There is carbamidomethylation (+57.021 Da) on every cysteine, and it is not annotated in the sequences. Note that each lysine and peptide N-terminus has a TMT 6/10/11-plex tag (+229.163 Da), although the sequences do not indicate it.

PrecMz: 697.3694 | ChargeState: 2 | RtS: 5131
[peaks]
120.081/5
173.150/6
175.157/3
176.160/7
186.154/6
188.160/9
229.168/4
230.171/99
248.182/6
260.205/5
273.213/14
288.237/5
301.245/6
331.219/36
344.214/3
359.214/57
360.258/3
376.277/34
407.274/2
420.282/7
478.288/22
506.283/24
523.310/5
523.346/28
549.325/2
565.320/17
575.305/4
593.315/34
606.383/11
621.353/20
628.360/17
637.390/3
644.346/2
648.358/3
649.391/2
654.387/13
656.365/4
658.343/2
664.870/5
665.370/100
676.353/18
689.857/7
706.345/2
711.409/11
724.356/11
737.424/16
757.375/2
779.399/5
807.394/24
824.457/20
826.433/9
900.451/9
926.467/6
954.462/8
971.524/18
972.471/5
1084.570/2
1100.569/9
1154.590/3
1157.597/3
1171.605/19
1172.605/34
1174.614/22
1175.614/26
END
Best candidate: EFSMM[Oxidation]FK [fairly confident, 90%]; EFSM[Oxidation]MFK [doubtful, 5%]
The peaks do not settle the modification site.
PTMs: oxidation on M5 | Formula: C58[13C]8H102N10[15N]2O16S2 | Monoisotopic mass: 1392.7187 Da | Precursor mass error: +4.0 ppm | Matched intensity: 62% | Bond coverage: 6 of 6 | From protein: Spectrin alpha chain, non-erythrocytic 1 (Sptan1, P16546) | Location: 2327-2333 | Organism: Mus musculus | Measured neutral mass: 1392.724 Da | Residues whose order the peaks leave open: none
Annotated peaks, assuming the first: 376.277 (y1) | 523.346 (y2) | 359.214 (b1) | 506.283 (b2) | 593.315 (b3) | 724.356 (b4) | 606.383 (y3-CH4SO) | 737.424 (y4-CH4SO) | 824.457 (y5-CH4SO) | 971.524 (y6-CH4SO) | 575.305 (b3-H2O) | 706.345 (b4-H2O) | 807.394 (b5-CH4SO) | 954.462 (b6-CH4SO) | 331.219 (a1) | 478.288 (a2) | 565.320 (a3) | 665.370 (precursor-CH4SO++) | 120.081 (imm(F)) | 230.171 (intact tag)

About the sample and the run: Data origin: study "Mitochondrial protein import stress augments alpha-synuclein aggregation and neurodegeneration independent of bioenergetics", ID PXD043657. Sample organism: Mus musculus. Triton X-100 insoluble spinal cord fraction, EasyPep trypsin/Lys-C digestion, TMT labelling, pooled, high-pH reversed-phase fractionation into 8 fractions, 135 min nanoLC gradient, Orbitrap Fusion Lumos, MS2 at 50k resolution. Digestion protease: trypsin. The spectra were recorded on Orbitrap Fusion Lumos.